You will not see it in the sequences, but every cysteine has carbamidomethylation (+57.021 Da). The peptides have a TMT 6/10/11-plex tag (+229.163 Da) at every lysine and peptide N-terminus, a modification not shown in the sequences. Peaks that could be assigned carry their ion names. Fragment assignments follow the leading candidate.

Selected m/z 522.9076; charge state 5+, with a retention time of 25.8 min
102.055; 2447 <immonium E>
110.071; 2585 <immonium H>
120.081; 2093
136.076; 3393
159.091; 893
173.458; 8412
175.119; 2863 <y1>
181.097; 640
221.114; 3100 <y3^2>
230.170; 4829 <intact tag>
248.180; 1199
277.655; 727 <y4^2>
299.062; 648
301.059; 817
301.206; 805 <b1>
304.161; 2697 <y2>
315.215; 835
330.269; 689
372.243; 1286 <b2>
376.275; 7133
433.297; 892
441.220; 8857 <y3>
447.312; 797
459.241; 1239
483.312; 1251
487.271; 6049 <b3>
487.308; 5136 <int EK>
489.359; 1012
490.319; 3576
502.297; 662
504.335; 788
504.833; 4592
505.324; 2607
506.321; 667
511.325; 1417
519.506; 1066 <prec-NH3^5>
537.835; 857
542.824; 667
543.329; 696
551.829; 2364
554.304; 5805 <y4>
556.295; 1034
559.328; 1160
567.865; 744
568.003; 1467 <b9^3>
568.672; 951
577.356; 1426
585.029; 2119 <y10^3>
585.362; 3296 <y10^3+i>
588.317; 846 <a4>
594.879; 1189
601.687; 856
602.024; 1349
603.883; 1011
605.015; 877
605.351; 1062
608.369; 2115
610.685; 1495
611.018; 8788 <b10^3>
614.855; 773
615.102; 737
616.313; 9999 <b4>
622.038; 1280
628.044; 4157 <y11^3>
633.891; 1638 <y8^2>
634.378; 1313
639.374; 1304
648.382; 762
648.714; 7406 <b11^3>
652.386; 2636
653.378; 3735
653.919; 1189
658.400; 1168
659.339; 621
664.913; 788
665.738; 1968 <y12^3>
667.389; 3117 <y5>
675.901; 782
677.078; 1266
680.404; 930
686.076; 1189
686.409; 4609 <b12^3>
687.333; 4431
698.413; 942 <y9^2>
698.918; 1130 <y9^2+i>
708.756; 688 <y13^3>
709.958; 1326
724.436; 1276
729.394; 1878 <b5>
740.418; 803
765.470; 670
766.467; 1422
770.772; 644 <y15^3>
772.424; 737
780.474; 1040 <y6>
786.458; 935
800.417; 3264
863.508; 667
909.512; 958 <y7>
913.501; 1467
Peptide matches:
- AADEIEKEKELLIHER (0.99)
Elemental formula: C107[13C]12H199N26[15N]3O35
Calculated mass: 2609.4997 Da
Precursor mass error: +0.7 ppm
Intensity explained: 50%
Bonds covered: 15 of 15
Probably mixed in: NDPMLLYNK (3+), giving y1 at 376.28, b2 at 459.24, y2 at 490.32, b3 at 556.30, y3 at 653.38, b4 at 687.33, y4 at 766.47, b5 at 800.42, b6 at 913.50

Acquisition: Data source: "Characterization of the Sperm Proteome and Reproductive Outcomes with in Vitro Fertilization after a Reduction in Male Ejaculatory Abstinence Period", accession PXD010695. Sample origin: Homo sapiens. Sample conditions: material: sperm from semen; clinical group: normal. The protein sample was treated with trypsin for digestion. Tandem mass spectra were obtained on Orbitrap Fusion by means of HCD fragmentation.